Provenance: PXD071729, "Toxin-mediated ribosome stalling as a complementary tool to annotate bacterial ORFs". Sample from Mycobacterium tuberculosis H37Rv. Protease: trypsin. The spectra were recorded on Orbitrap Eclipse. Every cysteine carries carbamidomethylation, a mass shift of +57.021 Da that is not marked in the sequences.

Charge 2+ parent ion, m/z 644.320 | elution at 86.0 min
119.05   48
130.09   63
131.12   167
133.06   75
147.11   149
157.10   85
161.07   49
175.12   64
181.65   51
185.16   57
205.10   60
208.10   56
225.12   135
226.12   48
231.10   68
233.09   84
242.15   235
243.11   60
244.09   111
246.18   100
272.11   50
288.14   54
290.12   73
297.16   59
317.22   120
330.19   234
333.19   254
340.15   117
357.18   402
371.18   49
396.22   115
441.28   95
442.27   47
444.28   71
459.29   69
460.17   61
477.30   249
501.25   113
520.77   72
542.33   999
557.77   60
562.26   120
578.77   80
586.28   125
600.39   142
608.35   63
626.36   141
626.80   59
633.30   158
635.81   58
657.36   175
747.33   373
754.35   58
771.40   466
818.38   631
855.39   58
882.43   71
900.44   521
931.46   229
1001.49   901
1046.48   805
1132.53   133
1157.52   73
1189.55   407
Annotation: 175.12 (y1 +R), 333.19 (y3 +GT), 562.26 (y5 +ND), 633.30 (y6 +A), 747.33 (y7 +N), 818.38 (y8 +A), 931.46 (y9 +I), 1046.48 (y10 +D), 242.15 (b2 +LQ), 357.18 (b3 +D), 1157.52 (y11-NH3), 578.77 (y11-H2O 2+), 225.12 (b2-NH3), 340.15 (b3-NH3), 635.81 (precursor-NH3 2+)
Top hit: LQDIANANDGTR (99%)
Formula: C51H86N18O21
Calculated mass: 1286.6215 Da
Explained intensity: 34%
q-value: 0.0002
Protein match: Probable lipoprotein aminopeptidase LpqL (lpqL, P96264)
Location: 64-75
Species: Mycobacterium tuberculosis
Neutral mass: 1286.625 Da
Likely co-fragmented peptide: VGMTENDPQAVK, charge 2, m/z 644.81; its peaks: 147.11 (y1), 157.10 (b2), 246.18 (y2), 288.14 (b3), 317.22 (y3), 542.33 (y5), 657.36 (y6), 771.40 (y7), 900.44 (y8), 1001.49 (y9), 1132.53 (y10), 1189.55 (y11)